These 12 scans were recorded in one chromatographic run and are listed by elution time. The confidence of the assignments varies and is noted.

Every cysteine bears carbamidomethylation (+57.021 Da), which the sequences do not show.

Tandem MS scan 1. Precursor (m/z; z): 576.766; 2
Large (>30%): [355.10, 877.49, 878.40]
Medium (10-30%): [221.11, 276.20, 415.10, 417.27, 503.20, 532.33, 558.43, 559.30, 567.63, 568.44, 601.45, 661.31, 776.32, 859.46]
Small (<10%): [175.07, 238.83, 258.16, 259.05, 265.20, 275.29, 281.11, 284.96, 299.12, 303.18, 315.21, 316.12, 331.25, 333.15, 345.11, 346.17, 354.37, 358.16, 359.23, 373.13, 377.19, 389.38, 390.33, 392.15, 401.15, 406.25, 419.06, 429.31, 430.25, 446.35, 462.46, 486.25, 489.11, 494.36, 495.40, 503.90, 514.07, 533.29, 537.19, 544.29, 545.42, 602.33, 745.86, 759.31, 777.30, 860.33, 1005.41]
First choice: FKTDEN(deam)NQR
Assignment confidence: 90%
Other possibilities: FKTDENN(deam)QR, probability 10%
The site of the modification is ambiguous.
Chemical formula: C47H73N15O19
Peak assignments (best match):
* 877.49 = y_7
* 878.40 = y_7 isotope
* 661.31 = y_5
* 417.27 = y_3
* 503.20 = y_8^2
* 276.20 = b_2
* 776.32 = y_6
* 859.46 = y_7-H2O
* 567.63 = parent-H2O^2
* 532.33 = y_4
* 777.30 = y_6 isotope
* 258.16 = b_2-H2O
* 377.19 = b_3
* 1005.41 = y_8
* 303.18 = y_2
* 175.07 = y_1
* 759.31 = y_6-NH3
* 533.29 = y_4 isotope
* 331.25 = y_5^2

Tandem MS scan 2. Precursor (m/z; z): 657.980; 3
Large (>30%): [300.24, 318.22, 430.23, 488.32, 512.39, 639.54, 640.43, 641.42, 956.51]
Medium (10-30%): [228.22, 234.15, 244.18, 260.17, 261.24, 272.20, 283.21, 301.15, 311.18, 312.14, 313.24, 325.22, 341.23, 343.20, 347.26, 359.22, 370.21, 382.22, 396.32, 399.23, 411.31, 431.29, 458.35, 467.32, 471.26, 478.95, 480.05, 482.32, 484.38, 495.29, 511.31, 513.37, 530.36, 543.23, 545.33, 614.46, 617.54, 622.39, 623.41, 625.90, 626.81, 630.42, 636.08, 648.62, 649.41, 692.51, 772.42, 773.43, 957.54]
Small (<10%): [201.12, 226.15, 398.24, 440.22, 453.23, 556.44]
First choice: none found

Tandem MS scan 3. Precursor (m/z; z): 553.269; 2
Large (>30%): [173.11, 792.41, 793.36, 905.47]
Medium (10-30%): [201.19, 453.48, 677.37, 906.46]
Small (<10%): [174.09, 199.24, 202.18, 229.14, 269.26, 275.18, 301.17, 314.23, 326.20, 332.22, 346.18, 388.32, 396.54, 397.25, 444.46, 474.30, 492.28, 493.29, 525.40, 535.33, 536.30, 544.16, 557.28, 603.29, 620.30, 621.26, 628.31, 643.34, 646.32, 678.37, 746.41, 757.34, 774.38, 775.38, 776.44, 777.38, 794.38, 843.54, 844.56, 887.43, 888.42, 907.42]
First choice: SLLN(deam)GQCGGAK
Assignment confidence: 85%
Other possibilities: SLIN(deam)GQCGGAK, probability 5%
The I/L forms fit the peaks equally well.
Chemical formula: C44H76N14O17S
Peak assignments (best match):
* 792.41 = y_8
* 793.36 = y_8 isotope
* 173.11 = a_2
* 905.47 = y_9
* 201.19 = b_2
* 453.48 = y_9^2
* 906.46 = y_9 isotope
* 677.37 = y_7
* 775.38 = y_8-NH3
* 492.28 = y_5
* 774.38 = b_7
* 678.37 = y_7 isotope
* 332.22 = y_4
* 887.43 = y_9-H2O
* 620.30 = y_6
* 776.44 = y_8-NH3 isotope
* 493.29 = y_5 isotope
* 621.26 = y_6 isotope

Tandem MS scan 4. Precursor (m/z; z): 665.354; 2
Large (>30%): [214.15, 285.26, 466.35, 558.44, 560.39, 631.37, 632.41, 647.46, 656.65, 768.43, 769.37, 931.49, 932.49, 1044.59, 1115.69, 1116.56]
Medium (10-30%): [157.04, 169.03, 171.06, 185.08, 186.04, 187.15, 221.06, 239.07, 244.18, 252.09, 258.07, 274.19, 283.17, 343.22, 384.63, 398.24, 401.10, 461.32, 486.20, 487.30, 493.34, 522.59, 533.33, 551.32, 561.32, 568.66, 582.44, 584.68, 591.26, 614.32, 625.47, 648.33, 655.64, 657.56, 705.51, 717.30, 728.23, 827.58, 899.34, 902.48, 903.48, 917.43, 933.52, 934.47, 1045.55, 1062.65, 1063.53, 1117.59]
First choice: NVALYHAVTAGGR via the M+1 peak
Assignment confidence: 90%
Chemical formula: C58H93N19O17
Peak assignments:
* 768.43 = y_8
* 931.49 = y_9
* 631.37 = y_7
* 214.15 = b_2
* 1115.69 = y_11
* 285.26 = b_3
* 932.49 = y_9 isotope
* 560.39 = y_6
* 558.44 = y_11^2
* 632.41 = y_7 isotope
* 1044.59 = y_10
* 1116.56 = y_11 isotope
* 466.35 = y_9^2
* 343.22 = y_4-NH3
* 398.24 = b_4
* 561.32 = b_5
* 461.32 = y_5
* 157.04 = y_1-H2O
* 614.32 = y_7-NH3
* 1045.55 = y_10 isotope
* 533.33 = a_5

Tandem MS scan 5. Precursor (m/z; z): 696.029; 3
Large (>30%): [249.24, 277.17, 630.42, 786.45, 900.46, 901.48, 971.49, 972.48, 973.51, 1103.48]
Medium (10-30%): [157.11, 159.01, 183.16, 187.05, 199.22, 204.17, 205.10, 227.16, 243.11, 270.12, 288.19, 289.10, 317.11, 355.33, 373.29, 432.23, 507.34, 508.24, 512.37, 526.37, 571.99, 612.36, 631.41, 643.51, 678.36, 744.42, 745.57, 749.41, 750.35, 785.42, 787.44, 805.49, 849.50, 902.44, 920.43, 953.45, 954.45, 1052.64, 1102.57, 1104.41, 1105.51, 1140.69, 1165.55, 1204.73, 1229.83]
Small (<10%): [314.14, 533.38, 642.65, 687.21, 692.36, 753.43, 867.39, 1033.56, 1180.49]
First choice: YLLSPEKDPDALNPTN(deam)LGK
Assignment confidence: 98%
Chemical formula: C93H148N22O32
Peak assignments:
* 630.42 = y_6
* 249.24 = a_2
* 277.17 = b_2
* 204.17 = y_2
* 631.41 = y_6 isotope
* 1140.69 = y_11
* 805.49 = y_15^2
* 1229.83 = b_11
* 744.42 = y_7
* 317.11 = y_3
* 432.23 = y_4
* 612.36 = y_6-H2O
* 692.36 = y_13^2
* 533.38 = y_5

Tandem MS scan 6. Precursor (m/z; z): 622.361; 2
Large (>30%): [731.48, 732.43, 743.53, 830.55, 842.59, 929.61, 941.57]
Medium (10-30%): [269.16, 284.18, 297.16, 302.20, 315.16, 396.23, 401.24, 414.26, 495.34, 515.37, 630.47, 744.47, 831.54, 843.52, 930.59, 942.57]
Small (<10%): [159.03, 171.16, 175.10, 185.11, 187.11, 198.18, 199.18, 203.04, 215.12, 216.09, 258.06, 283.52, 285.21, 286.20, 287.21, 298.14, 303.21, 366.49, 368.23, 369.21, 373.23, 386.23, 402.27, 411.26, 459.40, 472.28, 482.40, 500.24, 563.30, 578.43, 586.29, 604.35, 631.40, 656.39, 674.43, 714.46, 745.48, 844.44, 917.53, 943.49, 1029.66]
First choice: DSVVVLDIVQR via the M+1 peak
Assignment confidence: 90%
Chemical formula: C54H95N15O18
Peak assignments:
* 842.59 = y_7
* 743.53 = y_6
* 941.57 = y_8
* 284.18 = b_3-H2O
* 630.47 = y_5
* 843.52 = y_7 isotope
* 942.57 = y_8 isotope
* 744.47 = y_6 isotope
* 401.24 = b_4
* 302.20 = b_3
* 515.37 = y_4
* 402.27 = y_3
* 203.04 = b_2
* 631.40 = y_5 isotope
* 303.21 = y_2
* 286.20 = y_2-NH3
* 482.40 = b_5-H2O
* 500.24 = b_5
* 373.23 = a_4
* 185.11 = b_2-H2O

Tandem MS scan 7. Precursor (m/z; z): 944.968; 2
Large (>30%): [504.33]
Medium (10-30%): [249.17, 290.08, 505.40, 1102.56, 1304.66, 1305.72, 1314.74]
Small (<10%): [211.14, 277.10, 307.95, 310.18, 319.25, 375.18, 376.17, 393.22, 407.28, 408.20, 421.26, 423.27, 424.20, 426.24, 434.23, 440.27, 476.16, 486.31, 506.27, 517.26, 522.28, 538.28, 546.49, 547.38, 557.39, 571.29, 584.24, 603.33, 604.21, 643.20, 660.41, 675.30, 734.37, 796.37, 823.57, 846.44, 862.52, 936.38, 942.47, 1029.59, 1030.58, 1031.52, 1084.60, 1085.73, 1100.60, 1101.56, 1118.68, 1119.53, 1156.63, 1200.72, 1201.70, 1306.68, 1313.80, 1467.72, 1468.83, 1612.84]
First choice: GSYLYGEGLDVMVPPYK via the M+1 peak
Assignment confidence: 99%
Chemical formula: C88H130N18O26S
Peak assignments:
* 504.33 = y_4
* 505.40 = y_4 isotope
* 290.08 = b_3-H2O
* 1304.66 = y_12
* 1305.72 = y_12 isotope
* 407.28 = y_3
* 310.18 = y_2
* 603.33 = y_5
* 1118.68 = y_10
* 1101.56 = y_10-NH3
* 421.26 = b_4
* 486.31 = y_4-H2O
* 1119.53 = y_10 isotope
* 393.22 = a_4
* 1100.60 = y_10-H2O
* 1467.72 = y_13
* 734.37 = y_6
* 584.24 = b_5

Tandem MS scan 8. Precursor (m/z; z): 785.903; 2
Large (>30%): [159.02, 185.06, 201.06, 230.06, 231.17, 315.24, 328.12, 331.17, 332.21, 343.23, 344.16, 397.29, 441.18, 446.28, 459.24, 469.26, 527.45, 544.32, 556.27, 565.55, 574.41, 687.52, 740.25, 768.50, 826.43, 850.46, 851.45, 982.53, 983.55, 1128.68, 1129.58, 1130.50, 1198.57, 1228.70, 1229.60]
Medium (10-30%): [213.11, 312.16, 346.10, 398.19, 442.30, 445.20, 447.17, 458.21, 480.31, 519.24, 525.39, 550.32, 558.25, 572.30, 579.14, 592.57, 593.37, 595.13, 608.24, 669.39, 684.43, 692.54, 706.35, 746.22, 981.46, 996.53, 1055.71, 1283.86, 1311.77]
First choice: TGAIVFMGTVFDPSK via the M+1 peak
Assignment confidence: 99%
Chemical formula: C72H112N16O21S
Peak assignments:
* 230.06 = b_3
* 331.17 = y_3
* 343.23 = b_4
* 850.46 = y_8
* 159.02 = b_2
* 446.28 = y_4
* 1128.68 = y_10
* 397.29 = y_7^2
* 981.46 = y_9
* 706.35 = y_13^2
* 213.11 = b_3-NH3
* 692.54 = y_6
* 572.30 = b_6-NH3

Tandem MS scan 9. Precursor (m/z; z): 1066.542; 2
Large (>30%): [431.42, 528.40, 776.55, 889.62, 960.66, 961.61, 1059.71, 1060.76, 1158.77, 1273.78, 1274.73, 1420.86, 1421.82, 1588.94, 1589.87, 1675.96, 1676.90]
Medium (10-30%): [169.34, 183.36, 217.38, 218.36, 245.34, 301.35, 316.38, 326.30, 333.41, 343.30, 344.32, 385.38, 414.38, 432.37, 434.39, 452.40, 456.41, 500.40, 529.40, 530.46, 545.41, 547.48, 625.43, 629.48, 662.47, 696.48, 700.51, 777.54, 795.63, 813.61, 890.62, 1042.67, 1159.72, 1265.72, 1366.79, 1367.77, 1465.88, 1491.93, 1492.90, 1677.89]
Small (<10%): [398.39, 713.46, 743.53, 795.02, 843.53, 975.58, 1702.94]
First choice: EVDIPIVTGGFIETEEEVR
Assignment confidence: 60%
Peak assignments:
* 1675.96 = y_15
* 1676.90 = y_15 isotope
* 1366.79 = y_12
* 1367.77 = y_12 isotope
* 326.30 = b_3-H2O
* 344.32 = b_3
* 1265.72 = y_11
* 1465.88 = y_13

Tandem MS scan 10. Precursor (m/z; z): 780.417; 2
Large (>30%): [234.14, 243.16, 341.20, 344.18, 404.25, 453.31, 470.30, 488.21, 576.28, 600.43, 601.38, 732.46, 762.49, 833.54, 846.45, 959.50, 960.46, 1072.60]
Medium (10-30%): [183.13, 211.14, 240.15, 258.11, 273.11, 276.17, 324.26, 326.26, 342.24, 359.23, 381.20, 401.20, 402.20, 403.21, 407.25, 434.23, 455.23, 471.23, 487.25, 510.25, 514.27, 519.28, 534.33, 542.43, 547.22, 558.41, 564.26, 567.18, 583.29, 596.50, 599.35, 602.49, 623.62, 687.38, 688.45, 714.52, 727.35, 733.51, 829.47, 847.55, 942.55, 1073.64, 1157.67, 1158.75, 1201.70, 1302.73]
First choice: (carb)-TLTEIINGVGDGTVK
Assignment confidence: 85%
Chemical formula: C66H114N18O25
Peak assignments:
* 470.30 = b_4-H2O
* 846.45 = y_9
* 341.20 = b_3-H2O
* 959.50 = y_10
* 732.46 = y_8
* 488.21 = b_4
* 576.28 = y_6
* 1072.60 = y_11
* 960.46 = y_10 isotope
* 404.25 = y_4
* 847.55 = y_9 isotope
* 240.15 = b_2-H2O
* 471.23 = b_4-H2O isotope
* 1073.64 = y_11 isotope
* 1201.70 = y_12
* 258.11 = b_2
* 359.23 = b_3
* 583.29 = b_5-H2O
* 733.51 = y_8 isotope
* 1302.73 = y_13
* 519.28 = y_5
* 714.52 = b_6

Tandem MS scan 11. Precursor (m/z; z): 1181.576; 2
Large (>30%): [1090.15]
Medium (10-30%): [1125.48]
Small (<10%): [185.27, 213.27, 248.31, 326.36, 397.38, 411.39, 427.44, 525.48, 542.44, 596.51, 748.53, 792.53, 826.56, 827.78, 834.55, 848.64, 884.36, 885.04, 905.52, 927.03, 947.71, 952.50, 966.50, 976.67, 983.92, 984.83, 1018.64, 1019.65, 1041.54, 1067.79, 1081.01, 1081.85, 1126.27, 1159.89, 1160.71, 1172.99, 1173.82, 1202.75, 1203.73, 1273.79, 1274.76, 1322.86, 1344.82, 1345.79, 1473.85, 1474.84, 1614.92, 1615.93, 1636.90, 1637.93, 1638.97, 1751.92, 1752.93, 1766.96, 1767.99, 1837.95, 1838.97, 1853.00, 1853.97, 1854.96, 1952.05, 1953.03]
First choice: IAPDLTDYEAALAAVTEANYTK + a sodium ion in place of a proton (+21.982 Da) (site open)
Assignment confidence: 90%
Peak assignments:
* 1125.48 = y_21^2
* 983.92 = y_18^2
* 1081.01 = y_20-H2O^2 or y_20-NH3^2
* 1853.97 = y_17 isotope
* 1853.00 = y_17
* 1751.92 = y_16
* 1636.90 = y_15
* 1752.93 = y_16 isotope
* 1473.85 = y_14
* 1637.93 = y_15 isotope
* 848.64 = y_7
* 1202.75 = y_11
* 1474.84 = y_14 isotope
* 596.51 = y_5
* 525.48 = y_4
* 248.31 = y_2
* 411.39 = y_3
* 1767.99 = b_17 isotope
* 1160.71 = b_11
* 1766.96 = b_17
* 1953.03 = b_19 isotope
* 947.71 = y_8
* 1203.73 = y_11 isotope
* 1952.05 = b_19
* 397.38 = b_4
* 1615.93 = b_16
* 1837.95 = b_18
* 927.03 = y_17^2
* 1838.97 = b_18 isotope
* 185.27 = b_2

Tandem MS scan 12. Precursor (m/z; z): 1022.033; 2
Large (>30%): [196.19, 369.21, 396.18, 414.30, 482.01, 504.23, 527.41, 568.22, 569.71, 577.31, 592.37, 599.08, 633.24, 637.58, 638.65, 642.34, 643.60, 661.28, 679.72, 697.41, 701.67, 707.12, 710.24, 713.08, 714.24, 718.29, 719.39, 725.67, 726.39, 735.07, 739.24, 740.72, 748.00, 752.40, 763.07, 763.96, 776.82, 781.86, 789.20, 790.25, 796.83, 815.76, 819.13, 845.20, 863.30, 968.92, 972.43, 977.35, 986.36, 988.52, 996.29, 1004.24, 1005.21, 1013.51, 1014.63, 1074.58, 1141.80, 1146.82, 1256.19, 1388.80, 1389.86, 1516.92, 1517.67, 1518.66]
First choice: EIGNIGAGN(deam)AATALATILDEK
Assignment confidence: 65%
Peak assignments:
* 1516.92 = y_16
* 504.23 = y_4
* 527.41 = b_5
* 718.29 = y_6
* 789.20 = y_7
* 1074.58 = y_10
* 1388.80 = y_14
* 1389.86 = y_14 isotope
* 414.30 = b_4
* 790.25 = y_7 isotope
* 396.18 = b_4-H2O

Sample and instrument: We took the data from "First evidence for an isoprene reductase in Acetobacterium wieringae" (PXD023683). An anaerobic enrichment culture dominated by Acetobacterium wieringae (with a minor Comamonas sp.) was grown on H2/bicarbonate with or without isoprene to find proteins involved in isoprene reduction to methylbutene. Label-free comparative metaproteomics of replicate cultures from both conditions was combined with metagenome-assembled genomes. Conditions of this sample: organism: enrichment culture (Acetobacterium wieringae and Comamonas sp.); material: cells; medium: H2/bicarbonate minimal medium; treatment: isoprene; time: 10 days. Proteins were subjected to digestion with trypsin. Which instrument and fragmentation? Orbitrap Fusion Lumos and HCD. Fragments were measured at unit resolution, so match them within 0.5 m/z.